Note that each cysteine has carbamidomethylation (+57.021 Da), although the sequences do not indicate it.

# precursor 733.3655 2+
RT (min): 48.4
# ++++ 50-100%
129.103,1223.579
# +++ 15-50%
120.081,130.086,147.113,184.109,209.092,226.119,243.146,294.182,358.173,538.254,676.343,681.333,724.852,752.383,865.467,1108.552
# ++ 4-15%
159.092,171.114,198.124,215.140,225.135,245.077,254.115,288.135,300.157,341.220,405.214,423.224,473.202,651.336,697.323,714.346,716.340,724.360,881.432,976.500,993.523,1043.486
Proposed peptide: NKDDQITLDEFK
How sure: almost certain
Alternatives: nothing close
Modified residues: none
Chemical formula: C63H100N16O24
Matched intensity: 79%
Bond coverage: 11 of 11
Measured neutral mass: 1464.716 Da
Order not shown by the fragments: none
Fragment annotation:
mz,ion
147.113,y1
294.182,y2
423.224,y3
538.254,y4
651.336,y5
752.383,y6
865.467,y7
993.523,y8
1108.552,y9
1223.579,y10
676.343,y11^2+
243.146,b2
358.173,b3
473.202,b4
714.346,b6
129.103,y1-18
130.086,y1-17
405.214,y3-18
976.500,y8-17
225.135,b2-18
226.119,b2-17
697.323,b6-17
724.360,p-18^2+
724.852,p-17^2+
215.140,int. IT
245.077,int. DE
120.081,immonium F

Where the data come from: Source species: Mus musculus. The study tests a simple gas-curtain device (NanoBlow) that keeps contaminant ions out of the mass spectrometer inlet during nanoLC-MS. A mouse brain tryptic digest was injected repeatedly at two peptide loads to follow contaminant build-up and peptide identifications over many injections. Recorded for this sample: material: brain tryptic digest; dose: 100 ng peptide injected. Enzyme used for proteolysis: trypsin. Instrument = Q Exactive; fragmentation = HCD.